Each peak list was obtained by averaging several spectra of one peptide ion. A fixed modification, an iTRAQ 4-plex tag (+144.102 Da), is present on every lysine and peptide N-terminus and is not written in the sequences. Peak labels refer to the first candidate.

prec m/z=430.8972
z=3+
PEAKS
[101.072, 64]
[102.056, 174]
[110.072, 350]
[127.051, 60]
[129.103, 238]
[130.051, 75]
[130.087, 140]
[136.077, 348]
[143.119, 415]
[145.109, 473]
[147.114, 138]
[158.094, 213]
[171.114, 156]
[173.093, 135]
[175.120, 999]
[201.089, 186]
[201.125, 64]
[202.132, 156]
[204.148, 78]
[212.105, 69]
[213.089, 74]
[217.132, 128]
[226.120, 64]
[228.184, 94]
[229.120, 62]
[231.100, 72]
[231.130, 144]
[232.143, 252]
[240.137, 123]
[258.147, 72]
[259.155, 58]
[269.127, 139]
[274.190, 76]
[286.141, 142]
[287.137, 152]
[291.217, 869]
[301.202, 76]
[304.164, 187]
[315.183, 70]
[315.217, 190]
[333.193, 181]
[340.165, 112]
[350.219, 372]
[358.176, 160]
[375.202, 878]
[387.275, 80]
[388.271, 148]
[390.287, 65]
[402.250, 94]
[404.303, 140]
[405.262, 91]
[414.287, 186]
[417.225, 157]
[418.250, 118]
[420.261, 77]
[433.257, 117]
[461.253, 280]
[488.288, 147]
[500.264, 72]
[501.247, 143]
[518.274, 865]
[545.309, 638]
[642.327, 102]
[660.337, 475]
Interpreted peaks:
175.120: y1 +R
304.164: y2 +E
375.202: y3 +A
488.288: y4 +L
545.309: y5 +G
660.337: y6 +D
232.143: b1 +S
333.193: b2 +T
461.253: b3 +Q
518.274: b4 +G
158.094: y1-17
287.137: y2-17
358.176: y3-17
642.327: y6-18
315.183: b2-18
500.264: b4-18
501.247: b4-17
204.148: a1
433.257: a3
143.119: int(GL-28)
171.114: int(GL)
173.093: int(AE-28)
201.089: int(AE)
201.125: int(LD-28)
229.120: int(LD)
286.141: int(GLD)
101.072: immonium Q
102.056: immonium E
145.109: cleaved tag
Best match: STQGLDGLAER
How sure: 99%
Elemental formula: C50[13C]3H91N16[15N]O20 | Theoretical neutral mass: 1289.6697 Da | Explained intensity: 59% | Protein match: Fructose-bisphosphate aldolase (FBPA, Q7KQL9) | Organism: Plasmodium falciparum | Stretches of unproven order: none

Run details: The sample was taken from Plasmodium falciparum. Peptides were fragmented with HCD.